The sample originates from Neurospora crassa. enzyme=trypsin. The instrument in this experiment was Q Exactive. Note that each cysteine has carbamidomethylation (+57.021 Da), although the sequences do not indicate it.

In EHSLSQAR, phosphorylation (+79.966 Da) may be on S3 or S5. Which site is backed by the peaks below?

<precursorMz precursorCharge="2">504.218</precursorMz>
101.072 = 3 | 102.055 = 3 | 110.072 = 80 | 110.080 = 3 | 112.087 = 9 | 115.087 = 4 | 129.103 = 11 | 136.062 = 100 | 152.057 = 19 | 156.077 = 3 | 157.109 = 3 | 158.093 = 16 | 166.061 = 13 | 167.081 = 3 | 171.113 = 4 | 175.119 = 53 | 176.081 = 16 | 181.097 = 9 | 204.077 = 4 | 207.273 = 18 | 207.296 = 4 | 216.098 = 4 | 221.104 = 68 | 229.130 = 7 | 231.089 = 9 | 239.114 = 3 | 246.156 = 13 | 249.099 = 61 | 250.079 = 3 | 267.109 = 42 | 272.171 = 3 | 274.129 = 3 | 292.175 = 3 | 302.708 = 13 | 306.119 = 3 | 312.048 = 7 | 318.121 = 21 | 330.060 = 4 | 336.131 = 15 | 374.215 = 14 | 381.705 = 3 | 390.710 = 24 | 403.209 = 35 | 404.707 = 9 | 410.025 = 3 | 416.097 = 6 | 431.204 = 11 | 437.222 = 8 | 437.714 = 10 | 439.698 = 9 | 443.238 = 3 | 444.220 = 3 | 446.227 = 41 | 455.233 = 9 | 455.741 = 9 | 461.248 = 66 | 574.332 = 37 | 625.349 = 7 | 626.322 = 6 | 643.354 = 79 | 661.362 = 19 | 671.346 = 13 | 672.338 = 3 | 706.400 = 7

Localization to S3 is in line with y4 at 461.248 and y5 at 574.332; localization to S5 is not. The modification is assigned to S3: EHS(+79.97)LSQAR.

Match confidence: near certain
Peak assignments:
101.072: immonium Q
102.055: a1
110.072: immonium H
112.087: immonium R-NH3
157.109: y1-H2O
158.093: y1-NH3
175.119: y1
216.098: int SQ
229.130: y2-NH3
239.114: a2
246.156: y2
249.099: b2-H2O
267.109: b2
336.131: b3-H3PO4
374.215: y3
390.710: y7-H3PO4²⁺
416.097: b3-H2O
439.698: y7²⁺
443.238: y4-H2O
444.220: y4-NH3
455.233: p-H3PO4²⁺
461.248: y4
574.332: y5
643.354: y6-H3PO4